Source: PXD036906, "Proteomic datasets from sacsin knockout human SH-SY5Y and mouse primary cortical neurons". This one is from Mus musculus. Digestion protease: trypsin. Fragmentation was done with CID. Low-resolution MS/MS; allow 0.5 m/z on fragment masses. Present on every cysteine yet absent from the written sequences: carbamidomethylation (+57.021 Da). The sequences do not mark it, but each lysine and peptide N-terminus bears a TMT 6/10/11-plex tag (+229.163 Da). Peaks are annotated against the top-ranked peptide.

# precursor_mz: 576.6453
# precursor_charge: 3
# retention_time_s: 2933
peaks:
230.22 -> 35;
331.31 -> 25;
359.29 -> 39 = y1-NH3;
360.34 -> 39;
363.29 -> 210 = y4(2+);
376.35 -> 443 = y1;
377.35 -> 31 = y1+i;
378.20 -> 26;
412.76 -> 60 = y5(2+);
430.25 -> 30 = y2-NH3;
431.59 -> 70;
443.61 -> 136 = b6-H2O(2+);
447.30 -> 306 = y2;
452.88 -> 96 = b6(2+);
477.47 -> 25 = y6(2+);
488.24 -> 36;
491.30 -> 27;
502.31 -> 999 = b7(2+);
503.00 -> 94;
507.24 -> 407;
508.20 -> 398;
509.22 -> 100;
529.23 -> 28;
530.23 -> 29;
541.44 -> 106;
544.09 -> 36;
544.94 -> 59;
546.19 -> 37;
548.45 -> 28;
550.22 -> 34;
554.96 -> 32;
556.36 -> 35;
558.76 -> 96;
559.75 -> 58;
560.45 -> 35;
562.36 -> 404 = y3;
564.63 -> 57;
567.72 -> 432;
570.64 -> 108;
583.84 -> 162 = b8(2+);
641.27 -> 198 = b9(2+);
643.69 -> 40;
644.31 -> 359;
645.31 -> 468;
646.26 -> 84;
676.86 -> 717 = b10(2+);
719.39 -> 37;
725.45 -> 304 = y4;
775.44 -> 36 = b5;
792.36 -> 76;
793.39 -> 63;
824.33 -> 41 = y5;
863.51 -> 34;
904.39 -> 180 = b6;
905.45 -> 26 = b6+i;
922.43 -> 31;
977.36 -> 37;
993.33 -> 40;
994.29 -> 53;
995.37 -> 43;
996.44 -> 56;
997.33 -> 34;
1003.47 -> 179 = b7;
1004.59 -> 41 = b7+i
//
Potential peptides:
* QTQTSEVYDAK (confident, 99%)
Mods: only the fixed ones
Calculated monoisotopic mass: 1726.9143 Da
Error: -0.1 ppm
Matched intensity: 54%
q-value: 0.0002